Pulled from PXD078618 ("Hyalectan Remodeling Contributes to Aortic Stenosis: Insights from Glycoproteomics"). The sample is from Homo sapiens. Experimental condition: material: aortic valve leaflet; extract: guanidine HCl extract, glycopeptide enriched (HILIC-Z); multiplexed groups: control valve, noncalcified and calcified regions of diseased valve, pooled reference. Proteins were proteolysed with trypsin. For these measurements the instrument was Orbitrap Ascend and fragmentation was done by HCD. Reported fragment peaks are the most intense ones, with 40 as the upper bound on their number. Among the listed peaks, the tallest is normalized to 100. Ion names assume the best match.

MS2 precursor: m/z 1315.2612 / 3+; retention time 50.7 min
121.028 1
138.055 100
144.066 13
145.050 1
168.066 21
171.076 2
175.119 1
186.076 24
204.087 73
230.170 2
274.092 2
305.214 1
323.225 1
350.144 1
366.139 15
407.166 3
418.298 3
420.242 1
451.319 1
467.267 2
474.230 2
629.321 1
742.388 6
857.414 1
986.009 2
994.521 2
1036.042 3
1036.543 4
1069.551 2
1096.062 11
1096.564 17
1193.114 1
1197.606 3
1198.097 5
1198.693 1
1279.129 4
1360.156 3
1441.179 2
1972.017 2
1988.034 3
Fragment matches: 138.06 [oxonium HexNAc fragment]; 204.09 [oxonium HexNAc]; 186.08 [oxonium HexNAc-H2O]; 168.07 [oxonium HexNAc-2H2O]; 1096.56 [Y1²⁺ iso1]; 366.14 [oxonium HexHexNAc]; 144.07 [oxonium HexNAc fragment]; 1096.06 [Y1²⁺]; 742.39 [y5]; 1988.03 [Y0]; 1197.61 [Y2²⁺]; 418.30 [b1]; 994.52 [Y0²⁺]; 857.41 [y6]; 175.12 [y1]; 305.21 [tag ion]
Proposed sequence: (+304.21)-LANLTQGEDQYYLR carrying about 1956 Da of N-glycan of unsettled composition, probability 90%
Neutral mass: 3942.762 Da